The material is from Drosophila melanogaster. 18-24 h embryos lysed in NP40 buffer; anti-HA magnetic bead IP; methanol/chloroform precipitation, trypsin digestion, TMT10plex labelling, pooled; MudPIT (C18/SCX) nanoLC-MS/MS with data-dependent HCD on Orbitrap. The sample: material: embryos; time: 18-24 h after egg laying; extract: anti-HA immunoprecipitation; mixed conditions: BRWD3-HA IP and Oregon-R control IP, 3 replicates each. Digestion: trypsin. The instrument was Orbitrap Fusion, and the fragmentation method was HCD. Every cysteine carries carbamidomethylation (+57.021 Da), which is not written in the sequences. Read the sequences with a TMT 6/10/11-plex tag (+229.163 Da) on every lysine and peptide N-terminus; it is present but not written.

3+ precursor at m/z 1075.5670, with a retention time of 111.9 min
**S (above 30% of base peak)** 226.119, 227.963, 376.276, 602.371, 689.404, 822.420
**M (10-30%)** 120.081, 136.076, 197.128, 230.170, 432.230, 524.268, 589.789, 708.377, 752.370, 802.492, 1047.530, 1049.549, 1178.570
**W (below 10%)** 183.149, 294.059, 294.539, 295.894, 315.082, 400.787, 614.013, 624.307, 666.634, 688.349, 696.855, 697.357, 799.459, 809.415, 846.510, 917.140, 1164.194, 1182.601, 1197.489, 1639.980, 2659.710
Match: SDLYNPQMLTEILDVTLCSLSPEK - 0.90
PTMs: only the fixed ones | Calculated mass: 3223.6762 Da | Precursor mass error: +0.9 ppm | Matched intensity: 56% | Protein: Importin-9 (Ipo9, Q9VGP4) | Taxon: Drosophila melanogaster | Measured neutral mass: 3223.679 Da | Order not shown by the fragments: S1-D2, L3-Y4, P6-Q7, L9-L17, C18-S19, P22-E23
Peak assignments: 136.08 (immonium Y); 226.12 (internal PQ); 230.17 (cleaved tag); 376.28 (y1); 432.23 (b2); 602.37 (y3); 689.40 (y4); 708.38 (b4); 802.49 (y5); 822.42 (b5); 1047.53 (b7); 1049.55 (y7); 1178.57 (b8)